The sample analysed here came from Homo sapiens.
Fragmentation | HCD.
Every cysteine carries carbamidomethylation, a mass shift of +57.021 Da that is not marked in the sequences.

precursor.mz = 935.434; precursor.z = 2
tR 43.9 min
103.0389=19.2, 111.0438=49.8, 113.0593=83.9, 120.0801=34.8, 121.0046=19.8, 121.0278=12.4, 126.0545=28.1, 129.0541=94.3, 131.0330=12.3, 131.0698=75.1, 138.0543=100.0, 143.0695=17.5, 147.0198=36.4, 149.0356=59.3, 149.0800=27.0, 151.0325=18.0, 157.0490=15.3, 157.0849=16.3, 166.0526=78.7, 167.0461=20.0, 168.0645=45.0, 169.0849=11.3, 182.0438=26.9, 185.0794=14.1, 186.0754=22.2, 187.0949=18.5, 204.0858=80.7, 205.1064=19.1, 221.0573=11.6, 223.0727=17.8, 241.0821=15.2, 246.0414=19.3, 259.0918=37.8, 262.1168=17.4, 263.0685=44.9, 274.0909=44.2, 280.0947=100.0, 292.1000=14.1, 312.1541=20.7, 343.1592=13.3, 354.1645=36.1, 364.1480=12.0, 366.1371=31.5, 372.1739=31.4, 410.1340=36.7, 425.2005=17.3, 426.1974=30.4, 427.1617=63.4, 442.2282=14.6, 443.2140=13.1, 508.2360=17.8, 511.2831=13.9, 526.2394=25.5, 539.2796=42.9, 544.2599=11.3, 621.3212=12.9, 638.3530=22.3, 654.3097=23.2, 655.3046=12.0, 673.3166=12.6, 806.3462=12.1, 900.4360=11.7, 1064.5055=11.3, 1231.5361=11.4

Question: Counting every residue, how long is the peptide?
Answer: 16 residues long.

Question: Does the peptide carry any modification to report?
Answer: Yes. Present: oxidation on M16.

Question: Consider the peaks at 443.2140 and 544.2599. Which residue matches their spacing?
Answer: A difference of 101.0459 is observed; it matches threonine (T), residue mass 101.0477.

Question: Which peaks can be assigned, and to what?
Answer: y1 +M[Oxidation] at 166.0526 | y2 +N at 280.0947 | y3 +F at 427.1617 | y4 +V at 526.2394 | y9 at 1064.5055 | b2 +EE at 259.0918 | b3 +L at 372.1739 | b4 +A at 443.2140 | b5 +T at 544.2599 | b7 +FD at 806.3462 | b11 at 1231.5361 | y2-NH3 at 263.0685 | y3-NH3 at 410.1340 | b2-H2O at 241.0821 | b3-H2O at 354.1645 | b4-H2O at 425.2005 | b6-H2O at 673.3166 | int DPV at 312.1541 | int DNI at 343.1592 | int TFD at 364.1480 | int PVDN at 426.1974 | int VDNI at 442.2282 | int PVDNI at 539.2796 | int PVDNIV at 638.3530 | imm F at 120.0801

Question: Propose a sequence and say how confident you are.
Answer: EELATFDPVDNIVFNM[Oxidation]
Probability: 0.99

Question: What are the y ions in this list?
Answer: y1, y2, y3, y4 and y9.